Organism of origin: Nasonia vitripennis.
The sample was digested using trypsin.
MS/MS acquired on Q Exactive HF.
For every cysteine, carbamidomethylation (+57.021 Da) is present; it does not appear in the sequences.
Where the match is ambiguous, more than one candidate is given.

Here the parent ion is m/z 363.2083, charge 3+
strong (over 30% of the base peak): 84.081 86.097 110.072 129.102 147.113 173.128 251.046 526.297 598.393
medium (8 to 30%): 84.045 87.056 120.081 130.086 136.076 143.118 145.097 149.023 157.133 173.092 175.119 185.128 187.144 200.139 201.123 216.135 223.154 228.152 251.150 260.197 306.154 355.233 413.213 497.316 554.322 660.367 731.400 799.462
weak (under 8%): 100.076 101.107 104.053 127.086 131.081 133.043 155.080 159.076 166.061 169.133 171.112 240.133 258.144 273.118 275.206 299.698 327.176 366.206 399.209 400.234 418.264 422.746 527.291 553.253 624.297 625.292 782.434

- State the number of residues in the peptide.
  Length: 11 residues.

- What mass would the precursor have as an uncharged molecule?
  (m/z − 1.00728) × 3 = 1086.603 Da.

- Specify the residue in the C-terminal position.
  K (lysine).

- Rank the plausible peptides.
  1) ATAIANAAEKK [0.99]

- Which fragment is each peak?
  129.102 [y(1)-H2O], 84.081 [imm. K-NH3], 86.097 [imm. L/I], 147.113 [y(1)], 130.086 [y(1)-NH3], 731.400 [y(7)], 145.097 [a(2)], 173.092 [b(2)], 216.135 [a(3)], 87.056 [imm. N], 660.367 [y(6)], 84.045 [imm. E-H2O], 422.746 [y(8)(2+)], 101.107 [imm. K], 275.206 [y(2)], 155.080 [b(2)-H2O], 366.206 [y(7)(2+)]